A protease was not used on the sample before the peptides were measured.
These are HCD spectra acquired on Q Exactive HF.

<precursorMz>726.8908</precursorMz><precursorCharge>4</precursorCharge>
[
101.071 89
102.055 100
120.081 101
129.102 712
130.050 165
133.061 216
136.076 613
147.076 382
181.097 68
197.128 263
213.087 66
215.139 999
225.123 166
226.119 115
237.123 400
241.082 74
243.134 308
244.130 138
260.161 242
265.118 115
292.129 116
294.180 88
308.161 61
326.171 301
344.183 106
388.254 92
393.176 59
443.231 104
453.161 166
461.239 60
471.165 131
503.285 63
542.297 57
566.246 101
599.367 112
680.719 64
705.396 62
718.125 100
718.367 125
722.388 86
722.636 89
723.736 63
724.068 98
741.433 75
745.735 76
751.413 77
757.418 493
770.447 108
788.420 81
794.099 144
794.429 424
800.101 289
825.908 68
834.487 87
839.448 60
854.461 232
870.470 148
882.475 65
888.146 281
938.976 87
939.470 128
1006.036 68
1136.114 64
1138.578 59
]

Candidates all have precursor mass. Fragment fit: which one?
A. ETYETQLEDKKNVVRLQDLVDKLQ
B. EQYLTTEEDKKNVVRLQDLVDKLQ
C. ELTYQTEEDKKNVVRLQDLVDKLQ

Candidate C, ELTYQTEEDKKNVVRLQDLVDKLQ.

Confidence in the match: 99%
Ion assignments: Imm-Q at 101.071, a1+ at 102.055, y1-NH3+ at 130.050, Imm-Y at 136.076, y1+ at 147.076, a2+ at 215.139, b2-H2O+ at 225.123, internal TY-CO at 237.123, b2+ at 243.134, internal DK at 244.130, y2+ at 260.161, internal TY at 265.118, internal YQ at 292.129, b3-H2O+ at 326.171, b3+ at 344.183, y3+ at 388.254, internal TYQ at 393.176, y4+ at 503.285, y15+++ at 599.367, y17+++ at 680.719, parent-H2O++++ at 722.388, parent-NH3++++ at 722.636, y18+++ at 723.736, y18+++ iso1 at 724.068, y19+++ at 757.418, y13++ at 770.447, y20+++ at 800.101, y14++ at 834.487, y21+++ at 854.461, b22+++ at 882.475, y22+++ at 888.146